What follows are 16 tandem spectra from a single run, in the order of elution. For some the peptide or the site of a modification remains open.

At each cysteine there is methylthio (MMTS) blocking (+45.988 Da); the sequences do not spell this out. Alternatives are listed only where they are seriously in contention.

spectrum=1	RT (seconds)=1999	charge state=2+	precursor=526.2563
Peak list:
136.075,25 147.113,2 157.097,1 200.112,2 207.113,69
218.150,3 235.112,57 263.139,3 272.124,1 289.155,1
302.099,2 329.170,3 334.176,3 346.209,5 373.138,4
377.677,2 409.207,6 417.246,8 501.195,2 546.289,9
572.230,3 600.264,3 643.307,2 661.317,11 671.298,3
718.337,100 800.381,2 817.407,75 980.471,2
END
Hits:
1. AYVGDEAQAK | 99%
Monoisotopic mass: 1050.4982 Da; Bonds covered: 9 of 9
Labelled peaks: 718.337 y7, 817.407 y8, 207.113 a2, 136.075 imm Y, 661.317 y6, 546.289 y5, 417.246 y4, 409.207 y8(2+), 346.209 y3, 373.138 GDEA internal, 218.150 y2, 334.176 b3, 263.139 YV internal, 302.099 GDE internal, 980.471 y9, 800.381 y8-17, 147.113 y1, 643.307 y6-18, 157.097 VG internal, 272.124 VGD internal

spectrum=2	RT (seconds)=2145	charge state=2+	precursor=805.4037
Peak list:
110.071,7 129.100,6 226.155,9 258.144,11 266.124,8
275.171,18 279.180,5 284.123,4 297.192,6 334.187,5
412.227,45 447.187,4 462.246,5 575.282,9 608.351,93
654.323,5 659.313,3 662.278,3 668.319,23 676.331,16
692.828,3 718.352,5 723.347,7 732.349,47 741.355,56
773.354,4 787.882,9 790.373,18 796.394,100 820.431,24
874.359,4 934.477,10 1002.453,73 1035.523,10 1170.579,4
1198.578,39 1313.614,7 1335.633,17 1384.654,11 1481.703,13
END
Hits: no peptide assigned

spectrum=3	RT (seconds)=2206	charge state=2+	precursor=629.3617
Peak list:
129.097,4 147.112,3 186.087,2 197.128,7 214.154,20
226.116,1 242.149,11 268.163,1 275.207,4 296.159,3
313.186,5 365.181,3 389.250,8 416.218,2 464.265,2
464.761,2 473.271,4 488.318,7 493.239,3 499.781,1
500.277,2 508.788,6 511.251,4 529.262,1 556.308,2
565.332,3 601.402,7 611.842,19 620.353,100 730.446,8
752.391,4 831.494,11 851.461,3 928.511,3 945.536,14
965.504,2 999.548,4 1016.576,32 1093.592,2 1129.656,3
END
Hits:
1. QLANTEIVNKK | 99%
Monoisotopic mass: 1256.7089 Da; Bonds covered: 10 of 10; Source protein: Uncharacterized protein (PSON_ATCC_30995.1.T0880154, A0A8S1PVU4)
Labelled peaks: 620.353 parent-18(2+), 1016.576 y9, 214.154 a2, 945.536 y8, 831.494 y7, 242.149 b2, 389.250 y3, 730.446 y6, 488.318 y4, 601.402 y5, 508.788 y9(2+), 313.186 b3, 473.271 y8(2+), 999.548 y9-17, 511.251 b5-17, 752.391 b7-18, 275.207 y2, 565.332 y10(2+), 147.112 y1, 851.461 b8-18, 1129.656 y10, 928.511 y8-17, 296.159 b3-17, 965.504 b9-18, 500.277 y9-17(2+), 464.761 y8-17(2+), 1093.592 b10-18, 186.087 AN internal, 464.265 y8-18(2+), 556.308 b10(2+), 499.781 y9-18(2+)

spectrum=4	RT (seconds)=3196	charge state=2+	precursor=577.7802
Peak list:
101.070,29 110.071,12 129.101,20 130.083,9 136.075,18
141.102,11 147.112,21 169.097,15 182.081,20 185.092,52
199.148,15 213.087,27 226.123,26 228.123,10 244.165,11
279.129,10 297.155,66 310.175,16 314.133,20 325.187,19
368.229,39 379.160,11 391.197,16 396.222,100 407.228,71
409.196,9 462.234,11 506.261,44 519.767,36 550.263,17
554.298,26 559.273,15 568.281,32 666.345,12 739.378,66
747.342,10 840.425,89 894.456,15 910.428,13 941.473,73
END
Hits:
1. DPTTGQFPYK via the M+1 peak | 99%
Monoisotopic mass: 1152.5451 Da; Bonds covered: 8 of 9; Source protein: Mitochondrial 2-oxoglutarate/malate carrier protein (POCTA_138.1.T1450117, A0A8S1Y5J3)
Labelled peaks: 840.425 y7, 941.473 y8, 407.228 y3, 739.378 y6, 185.092 a2, 519.767 y9(2+), 568.281 parent-18(2+), 101.070 imm Q, 213.087 b2, 554.298 y4, 147.112 y1, 314.133 b3, 129.101 y1-18, 136.075 imm Y, 310.175 y2, 462.234 y8-18(2+)

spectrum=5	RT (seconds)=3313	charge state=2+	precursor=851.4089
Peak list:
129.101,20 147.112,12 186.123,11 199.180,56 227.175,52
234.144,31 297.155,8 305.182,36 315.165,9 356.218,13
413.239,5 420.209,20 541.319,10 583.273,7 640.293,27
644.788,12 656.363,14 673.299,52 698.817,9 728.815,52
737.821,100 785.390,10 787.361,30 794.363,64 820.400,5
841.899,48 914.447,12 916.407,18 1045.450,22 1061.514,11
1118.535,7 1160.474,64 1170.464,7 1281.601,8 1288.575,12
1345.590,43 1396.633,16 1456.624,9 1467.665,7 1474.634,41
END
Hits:
1. LLEGKDEEFGYDASK via the M+1 peak | 99%
Monoisotopic mass: 1699.7941 Da; Bonds covered: 14 of 14; Source protein: Heat shock protein 60 (POCTA_138.1.T0600056, A0A8S1V6P5)
Labelled peaks: 737.821 y13(2+), 1160.474 y10, 794.363 y14(2+), 199.180 a2, 227.175 b2, 728.815 y13-18(2+), 673.299 y12(2+), 841.899 parent-18(2+), 1345.590 y12, 1474.634 y13, 305.182 y3, 234.144 y2, 787.361 y7, 640.293 y6, 1045.450 y9, 129.101 y1-18, 420.209 y4, 916.407 y8, 1396.633 b12, 656.363 b6, 356.218 b3, 147.112 y1, 644.788 y11(2+), 914.447 b8, 1288.575 y11, 1061.514 b9, 186.123 GK internal, 315.165 EGK internal, 698.817 b12(2+), 1456.624 y13-18, 297.155 EGK-18 internal, 1281.601 b11, 583.273 y5, 1467.665 b13, 1118.535 b10, 413.239 b4

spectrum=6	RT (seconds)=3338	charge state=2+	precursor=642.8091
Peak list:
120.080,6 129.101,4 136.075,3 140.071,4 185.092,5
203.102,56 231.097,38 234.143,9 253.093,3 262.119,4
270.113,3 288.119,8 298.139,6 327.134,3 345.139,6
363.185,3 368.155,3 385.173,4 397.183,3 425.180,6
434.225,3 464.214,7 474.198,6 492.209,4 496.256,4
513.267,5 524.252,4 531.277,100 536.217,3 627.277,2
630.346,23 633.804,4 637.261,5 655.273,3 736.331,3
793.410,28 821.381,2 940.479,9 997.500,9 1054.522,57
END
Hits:
1. SE[Methyl]GGFYVPAESK | 90%
Monoisotopic mass: 1283.6034 Da; Bonds covered: 9 of 11
Labelled peaks: 531.277 y5, 1054.522 y10, 203.102 a2, 231.097 b2, 793.410 y7, 630.346 y6, 940.479 y8, 997.500 y9, 234.143 y2, 288.119 b3, 464.214 a5, 345.139 b4, 298.139 PAE internal, 425.180 GGFY internal, 474.198 b5-18, 120.080 imm F, 637.261 b6-18, 513.267 y5-18, 129.101 y1-18, 385.173 PAES internal, 633.804 parent-18(2+), 492.209 b5, 262.119 GGF internal, 434.225 y4, 136.075 imm Y, 363.185 y3, 736.331 b7-18, 655.273 b6, 627.277 a6

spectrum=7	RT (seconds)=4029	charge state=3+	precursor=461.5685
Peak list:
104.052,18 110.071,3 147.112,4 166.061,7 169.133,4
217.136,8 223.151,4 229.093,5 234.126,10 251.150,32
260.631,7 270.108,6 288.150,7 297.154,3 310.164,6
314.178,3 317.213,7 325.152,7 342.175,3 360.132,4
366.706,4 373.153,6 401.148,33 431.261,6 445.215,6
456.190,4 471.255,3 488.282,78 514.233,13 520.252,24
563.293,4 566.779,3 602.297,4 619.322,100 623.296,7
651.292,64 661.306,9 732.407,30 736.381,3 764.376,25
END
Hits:
1. IHPGN[Deamidated]MLMGNGLK | 95%
Monoisotopic mass: 1381.6846 Da; Bonds covered: 7 of 12
Labelled peaks: 619.322 y6, 488.282 y5, 651.292 b6, 401.148 PGN[Deamidated]M internal, 251.150 b2, 732.407 y7, 764.376 b7, 520.252 b5, 104.052 imm M, 514.233 PGN[Deamidated]ML internal, 260.631 b5(2+), 623.296 a6, 310.164 y6(2+), 270.108 PGN[Deamidated] internal, 431.261 y4, 229.093 GNG internal, 147.112 y1, 366.706 y7(2+), 360.132 MGNG internal, 602.297 y6-17, 471.255 y5-17, 736.381 a7, 110.071 imm H, 566.779 y11(2+), 342.175 GNGL internal

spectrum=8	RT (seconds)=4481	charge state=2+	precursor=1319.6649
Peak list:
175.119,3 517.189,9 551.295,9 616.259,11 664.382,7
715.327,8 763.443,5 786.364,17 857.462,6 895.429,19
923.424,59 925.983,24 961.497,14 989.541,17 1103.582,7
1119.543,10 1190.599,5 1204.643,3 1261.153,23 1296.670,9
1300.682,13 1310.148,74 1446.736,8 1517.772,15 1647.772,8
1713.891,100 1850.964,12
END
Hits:
1. DSANEVVAHPVAQNTNPEVITFQR via the M+2 peak | 99%
Monoisotopic mass: 2635.2990 Da; Bonds covered: 15 of 23; Source protein: 60S ribosomal protein L13 (POCTA_138.1.T0140119, A0A8S1SMK3)
Labelled peaks: 1713.891 y15, 1310.148 parent-17(2+), 923.424 b9, 925.983 y16(2+), 1261.153 y23(2+), 895.429 a9, 989.541 y8, 786.364 b8, 1517.772 y13, 961.497 y17(2+), 1300.682 y11-18, 1850.964 y16, 616.259 b6, 1119.543 b11, 517.189 b5, 551.295 y4, 1647.772 b16, 1446.736 y12, 715.327 b7, 1103.582 y9, 664.382 y5, 857.462 y15(2+), 763.443 y6, 175.119 y1, 1204.643 y10

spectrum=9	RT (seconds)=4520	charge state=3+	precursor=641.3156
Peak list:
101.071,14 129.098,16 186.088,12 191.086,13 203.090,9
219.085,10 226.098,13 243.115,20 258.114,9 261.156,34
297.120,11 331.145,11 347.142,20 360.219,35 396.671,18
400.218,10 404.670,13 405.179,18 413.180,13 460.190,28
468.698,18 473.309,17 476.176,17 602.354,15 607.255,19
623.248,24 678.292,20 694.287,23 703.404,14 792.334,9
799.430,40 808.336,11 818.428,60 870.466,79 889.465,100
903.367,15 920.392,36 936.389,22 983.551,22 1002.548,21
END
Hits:
1. MAQEFANQLAS[Formyl]TEIVNK | 90%
Monoisotopic mass: 1920.9251 Da; Bonds covered: 12 of 16; Source protein: Uncharacterized protein (POCTA_138.1.T1140126, A0A8S1X939)
Labelled peaks: 889.465 y8, 818.428 y7, 920.392 b8, 261.156 y2, 460.190 b4, 1002.548 y9, 678.292 b6, 607.255 b5, 405.179 QEF internal, 473.309 y4, 602.354 y5, 903.367 b8-17, 703.404 y6, 101.071 imm Q, 186.088 AN internal, 331.145 b3, 792.334 b7

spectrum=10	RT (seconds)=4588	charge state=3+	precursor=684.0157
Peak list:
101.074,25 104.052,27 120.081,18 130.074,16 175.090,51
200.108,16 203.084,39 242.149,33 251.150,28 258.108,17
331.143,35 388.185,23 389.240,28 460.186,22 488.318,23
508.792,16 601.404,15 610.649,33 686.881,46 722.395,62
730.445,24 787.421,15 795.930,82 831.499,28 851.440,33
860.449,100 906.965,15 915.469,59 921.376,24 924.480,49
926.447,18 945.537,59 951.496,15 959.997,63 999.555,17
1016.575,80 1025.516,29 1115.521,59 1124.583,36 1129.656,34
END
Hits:
1. MAQEFAN[Deamidated]QLANTEIVNKK | 65%
2. MAQEFANQ[Deamidated]LANTEIVNKK | 35%
The site of the modification is ambiguous.
Source protein: Uncharacterized protein (PSON_ATCC_30995.1.T0880154, A0A8S1PVU4)
Labelled peaks under the best match: 860.449 y15(2+), 795.930 y14(2+), 1016.575 y9, 959.997 y17(2+), 722.395 y13(2+), 915.469 y16-18(2+), 945.537 y8, 175.090 a2, 924.480 y16(2+), 686.881 y12(2+), 203.084 b2, 331.143 b3, 1129.656 y10, 242.149 QL internal, 851.440 y15-18(2+), 1025.516 parent(2+), 831.499 y7, 104.052 imm M, 921.376 b8, 730.445 y6, 488.318 y4, 460.186 b4, 120.081 imm F, 999.555 y9-17, 258.108 QE internal, 508.792 y9(2+), 787.421 y14-17(2+), 601.404 y5

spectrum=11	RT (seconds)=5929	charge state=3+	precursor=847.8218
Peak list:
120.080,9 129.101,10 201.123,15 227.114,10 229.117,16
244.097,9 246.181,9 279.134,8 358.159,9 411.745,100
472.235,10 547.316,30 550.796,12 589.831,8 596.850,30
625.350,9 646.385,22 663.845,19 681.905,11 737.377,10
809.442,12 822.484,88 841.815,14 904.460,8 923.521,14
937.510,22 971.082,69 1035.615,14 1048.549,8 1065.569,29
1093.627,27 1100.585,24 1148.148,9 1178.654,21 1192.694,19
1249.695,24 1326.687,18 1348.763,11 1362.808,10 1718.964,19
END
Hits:
1. DIENKPIIIGVVALQDPPRPEVK via the M+1 peak | 75%
2. DLENKPIIIGVVALQDPPRPEVK via the M+1 peak | 25%
I/L variants: identical fragment masses.
Labelled peaks under the best match: 411.745 y7(2+), 822.484 y7, 971.082 y18(2+), 547.316 b10(2+), 596.850 b11(2+), 1065.569 y9, 1093.627 b10, 1249.695 y11, 646.385 b12(2+), 937.510 y8, 1178.654 y10, 1718.964 b16, 1192.694 b11, 229.117 b2, 201.123 a2, 923.521 b8, 841.815 parent-17(3+), 681.905 b13(2+), 1348.763 y12, 129.101 y1-18, 1362.808 b13, 246.181 y2, 358.159 b3, 625.350 y11(2+), 1148.148 b21(2+), 589.831 y10(2+), 1048.549 y9-17

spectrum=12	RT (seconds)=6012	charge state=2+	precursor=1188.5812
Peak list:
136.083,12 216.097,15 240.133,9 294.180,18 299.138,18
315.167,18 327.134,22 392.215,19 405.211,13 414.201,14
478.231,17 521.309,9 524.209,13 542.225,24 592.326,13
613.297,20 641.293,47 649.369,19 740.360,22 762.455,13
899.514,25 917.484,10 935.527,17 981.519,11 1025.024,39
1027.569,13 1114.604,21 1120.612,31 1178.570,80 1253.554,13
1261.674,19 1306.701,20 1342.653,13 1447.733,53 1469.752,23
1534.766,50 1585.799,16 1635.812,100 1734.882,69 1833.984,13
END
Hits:
1. YYSQVVTSGEFSQHLQQVFK via the M+1 peak | 90%
Monoisotopic mass: 2374.1594 Da; Bonds covered: 15 of 19
Labelled peaks: 1635.812 y14, 1734.882 y15, 1447.733 y12, 1534.766 y13, 641.293 b5, 1025.024 y18(2+), 899.514 y7, 542.225 b4, 740.360 b6, 327.134 b2, 1114.604 y9, 613.297 a5, 1261.674 y10, 649.369 y5, 294.180 y2, 299.138 a2, 315.167 SQV internal, 478.231 YSQV internal, 216.097 SQ internal, 1027.569 y8, 524.209 b4-18, 762.455 y6, 981.519 y17(2+), 917.484 y16(2+), 521.309 y4

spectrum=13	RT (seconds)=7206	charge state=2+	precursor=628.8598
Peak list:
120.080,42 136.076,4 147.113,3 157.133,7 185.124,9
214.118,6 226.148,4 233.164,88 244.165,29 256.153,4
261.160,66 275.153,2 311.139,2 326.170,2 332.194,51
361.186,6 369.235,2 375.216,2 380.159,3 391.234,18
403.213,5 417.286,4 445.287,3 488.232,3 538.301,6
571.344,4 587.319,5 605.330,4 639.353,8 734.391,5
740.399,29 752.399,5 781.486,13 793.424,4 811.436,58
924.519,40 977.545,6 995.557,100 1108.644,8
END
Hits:
1. FLALATTFFPK via the M+1 peak | 99%
Monoisotopic mass: 1254.7012 Da; Bonds covered: 10 of 10; Source protein: Uncharacterized protein (POCTA_138.1.T1070186, A0A8S1WZQ4)
Labelled peaks: 995.557 y9, 233.164 a2, 261.160 b2, 811.436 y7, 332.194 b3, 120.080 imm F, 924.519 y8, 244.165 y2, 740.399 y6, 391.234 y3, 1108.644 y10, 639.353 y5, 538.301 y4, 977.545 y9-18, 793.424 y7-18, 417.286 a4, 147.113 y1, 445.287 b4

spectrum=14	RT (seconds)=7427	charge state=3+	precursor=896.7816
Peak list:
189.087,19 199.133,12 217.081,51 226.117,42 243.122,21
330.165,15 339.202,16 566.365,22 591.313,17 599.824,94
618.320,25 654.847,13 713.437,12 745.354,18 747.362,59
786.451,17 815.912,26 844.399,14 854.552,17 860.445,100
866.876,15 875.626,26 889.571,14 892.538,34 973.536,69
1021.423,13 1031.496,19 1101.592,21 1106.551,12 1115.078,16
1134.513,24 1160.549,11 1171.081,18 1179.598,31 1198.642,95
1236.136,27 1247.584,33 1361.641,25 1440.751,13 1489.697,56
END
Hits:
1. SEIEDYFHLINQPQIIEQEVSR via the M+1 peak | 99%
Monoisotopic mass: 2686.3239 Da; Bonds covered: 13 of 21; Source protein: Uncharacterized protein (POCTA_138.1.T0200214, A0A8S1T366)
Labelled peaks: 860.445 y7, 1198.642 y10, 599.824 y10(2+), 973.536 y8, 747.362 y6, 1489.697 b12, 217.081 b2, 226.117 QP internal, 1247.584 b10, 1179.598 y19(2+), 1236.136 y20(2+), 618.320 y5, 1361.641 b11, 1134.513 b9, 1101.592 y9, 189.087 a2, 1171.081 y19-17(2+), 745.354 b12(2+), 591.313 y10-17(2+), 1115.078 y18(2+), 339.202 PQI internal, 330.165 b3, 1021.423 b8, 1440.751 y12, 654.847 y11-18(2+), 1106.551 y18-17(2+)

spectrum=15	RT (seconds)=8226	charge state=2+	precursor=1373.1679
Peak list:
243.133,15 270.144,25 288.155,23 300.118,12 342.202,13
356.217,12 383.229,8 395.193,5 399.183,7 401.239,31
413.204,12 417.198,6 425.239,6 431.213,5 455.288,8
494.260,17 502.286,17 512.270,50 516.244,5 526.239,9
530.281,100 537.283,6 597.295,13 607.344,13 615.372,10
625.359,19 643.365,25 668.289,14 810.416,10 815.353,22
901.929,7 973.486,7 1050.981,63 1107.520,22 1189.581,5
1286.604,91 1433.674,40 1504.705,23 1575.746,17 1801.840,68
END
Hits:
1. STVLEIPSDPEAAFPSEYSVSGWFK via the M+2 peak | 99%
Monoisotopic mass: 2742.3065 Da; Bonds covered: 11 of 24; Source protein: Uncharacterized protein (POCTA_138.1.T0780217, A0A8S1W8W5)
Labelled peaks: 530.281 b5, 1286.604 y11, 1801.840 y16, 1050.981 y19(2+), 512.270 b5-18, 1433.674 y12, 401.239 b4, 270.144 b3-18, 643.365 b6, 288.155 b3, 1504.705 y13, 1107.520 y20(2+), 625.359 b6-18, 1575.746 y14, 502.286 a5, 243.133 LE internal, 342.202 VLE internal, 356.217 LEI internal, 413.204 IPSD internal, 300.118 PSD internal, 810.416 y7, 615.372 a6, 455.288 VLEI internal, 383.229 b4-18, 537.283 y4, 516.244 PEAAF internal

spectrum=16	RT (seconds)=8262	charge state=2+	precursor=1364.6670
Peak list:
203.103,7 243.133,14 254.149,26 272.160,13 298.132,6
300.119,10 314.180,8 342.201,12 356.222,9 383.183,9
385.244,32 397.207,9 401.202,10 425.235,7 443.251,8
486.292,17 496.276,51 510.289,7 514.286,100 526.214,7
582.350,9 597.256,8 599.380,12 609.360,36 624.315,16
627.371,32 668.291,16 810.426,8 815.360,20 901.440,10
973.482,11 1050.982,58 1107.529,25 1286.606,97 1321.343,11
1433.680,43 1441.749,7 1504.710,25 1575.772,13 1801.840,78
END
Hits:
1. ATVLEIPSDPEAAFPSEYSVSGWFK via the M+1 peak | 99%
Monoisotopic mass: 2726.3116 Da; Bonds covered: 12 of 24; Source protein: Uncharacterized protein (POCTA_138.1.T1560028, A0A8S1YLJ1)
Labelled peaks: 514.286 b5, 1286.606 y11, 1801.840 y16, 1050.982 y19(2+), 496.276 b5-18, 1433.680 y12, 609.360 b6-18, 627.371 b6, 385.244 b4, 254.149 b3-18, 1107.529 y20(2+), 1504.710 y13, 486.292 a5, 624.315 y5, 243.133 LE internal, 1575.772 y14, 272.160 b3, 342.201 VLE internal, 599.380 a6, 973.482 y8, 901.440 y16(2+), 300.119 PSD internal, 810.426 y7, 443.251 TVLE internal, 597.256 PSDPEA internal, 526.214 PSDPE internal, 1441.749 b14

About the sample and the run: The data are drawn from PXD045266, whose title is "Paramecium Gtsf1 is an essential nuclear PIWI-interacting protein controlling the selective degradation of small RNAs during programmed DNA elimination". The sample was sourced from Paramecium triaurelia. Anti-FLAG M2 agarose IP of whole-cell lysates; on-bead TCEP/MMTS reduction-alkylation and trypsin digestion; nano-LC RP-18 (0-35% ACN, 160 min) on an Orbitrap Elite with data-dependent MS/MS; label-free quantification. Sample details: strain: 51; material: whole cells; time: about 1.5 h before onset of autogamy; extract: anti-FLAG immunoprecipitation. The digesting enzyme was trypsin. Which instrument? LTQ Orbitrap Elite.